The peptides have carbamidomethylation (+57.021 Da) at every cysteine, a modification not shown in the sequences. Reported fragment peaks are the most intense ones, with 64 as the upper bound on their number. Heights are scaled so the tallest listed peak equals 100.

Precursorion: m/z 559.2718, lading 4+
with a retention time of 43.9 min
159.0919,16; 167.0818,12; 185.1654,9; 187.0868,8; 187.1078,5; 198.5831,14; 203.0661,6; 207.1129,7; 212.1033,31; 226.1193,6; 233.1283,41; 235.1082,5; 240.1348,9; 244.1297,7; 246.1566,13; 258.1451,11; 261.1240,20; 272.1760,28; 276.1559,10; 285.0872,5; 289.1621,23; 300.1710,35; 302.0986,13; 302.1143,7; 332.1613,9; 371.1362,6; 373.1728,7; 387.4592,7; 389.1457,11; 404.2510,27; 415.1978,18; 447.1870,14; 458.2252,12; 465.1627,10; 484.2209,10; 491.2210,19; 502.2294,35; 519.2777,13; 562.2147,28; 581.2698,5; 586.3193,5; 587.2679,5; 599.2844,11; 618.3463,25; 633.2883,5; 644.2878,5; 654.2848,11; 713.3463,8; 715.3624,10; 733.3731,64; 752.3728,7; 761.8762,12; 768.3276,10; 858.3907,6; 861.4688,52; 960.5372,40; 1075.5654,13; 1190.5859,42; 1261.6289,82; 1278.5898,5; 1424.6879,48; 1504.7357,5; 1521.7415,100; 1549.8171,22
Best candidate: LWDSPNPYADDVKDVDKEK
Assignment confidence: near certain, 99%
Competing matches: none found
Elemental formula: C99H148N24O35
Backbone bonds with an ion: 16 of 18
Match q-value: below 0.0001
Neutral mass: 2233.058 Da
Ion assignments: 159.0919 is immonium W, 203.0661 is DS internal, 207.1129 is YA-CO internal, 212.1033 is PN internal, 233.1283 is PY-CO internal, 235.1082 is YA internal, 244.1297 is KD internal, 258.1451 is y2-H2O+, 261.1240 is PY internal, 272.1760 is a2+, 276.1559 is y2+, 300.1710 is b2+, 302.0986 is ADD internal, 302.1143 is WD internal, 332.1613 is PYA internal, 371.1362 is WDS-H2O internal, 373.1728 is DKE internal, 389.1457 is WDS internal, 404.2510 is y3+, 415.1978 is b3+, 447.1870 is PYAD internal, 458.2252 is DDVK internal, 465.1627 is YADD internal, 484.2209 is b4-H2O+, 502.2294 is b4+, 519.2777 is y4+, 562.2147 is PYADD internal, 581.2698 is b5-H2O+, 599.2844 is b5+, 618.3463 is y5+, 715.3624 is y6-H2O+, 733.3731 is y6+, 752.3728 is y13-H2O++, 861.4688 is y7+, 960.5372 is y8+, 1075.5654 is y9+, 1190.5859 is y10+, 1261.6289 is y11+, 1424.6879 is y12+, 1521.7415 is y13+

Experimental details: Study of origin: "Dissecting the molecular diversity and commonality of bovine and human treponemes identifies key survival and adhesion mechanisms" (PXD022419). Conditions of this sample: organism: Treponema phagedenis; material: cell pellet. The proteins had been digested by trypsin. Instrument for these spectra: Q Exactive.